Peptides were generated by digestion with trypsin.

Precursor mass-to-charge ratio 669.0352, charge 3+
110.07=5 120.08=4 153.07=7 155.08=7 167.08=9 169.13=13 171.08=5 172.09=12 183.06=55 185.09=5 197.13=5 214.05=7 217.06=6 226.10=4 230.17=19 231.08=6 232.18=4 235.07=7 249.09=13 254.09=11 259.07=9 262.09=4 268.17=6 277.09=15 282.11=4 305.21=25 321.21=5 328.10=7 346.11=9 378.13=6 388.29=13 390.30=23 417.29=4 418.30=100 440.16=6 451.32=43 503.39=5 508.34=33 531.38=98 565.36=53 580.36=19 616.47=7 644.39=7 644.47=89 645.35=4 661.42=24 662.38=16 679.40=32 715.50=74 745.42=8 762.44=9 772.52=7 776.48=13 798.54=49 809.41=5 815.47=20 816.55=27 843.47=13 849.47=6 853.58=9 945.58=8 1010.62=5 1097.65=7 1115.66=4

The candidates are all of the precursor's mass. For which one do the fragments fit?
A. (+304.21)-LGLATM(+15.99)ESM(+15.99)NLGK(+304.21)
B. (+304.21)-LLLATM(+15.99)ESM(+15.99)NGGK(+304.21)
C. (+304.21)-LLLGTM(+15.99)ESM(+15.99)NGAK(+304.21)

B, peptide (+304.21)-LLLATM(+15.99)ESM(+15.99)NGGK(+304.21).

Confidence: 99%
Ions assigned: internal SM(+15.99)-H2O = 217.06 | internal TM(+15.99)-H2O = 231.08 | internal SM(+15.99) = 235.07 | internal TM(+15.99) = 249.09 | internal M(+15.99)E-H2O = 259.07 | internal M(+15.99)N = 262.09 | internal M(+15.99)E = 277.09 | tag ion = 305.21 | internal TM(+15.99)E = 378.13 | a_1 = 390.30 | b_1 = 418.30 | y_1 = 451.32 | a_2 = 503.39 | y_2 = 508.34 | b_2 = 531.38 | y_3 = 565.36 | a_3 = 616.47 | b_3 = 644.47 | y_4-NH3 = 662.38 | y_4 = 679.40 | b_4 = 715.50 | y_5-CH4SO = 762.44 | b_5-H2O = 798.54 | y_5-NH3 = 809.41 | b_5 = 816.55 | y_6-CH4SO = 849.47 | b_6-H2O = 945.58 | b_8-CH4SO = 1115.66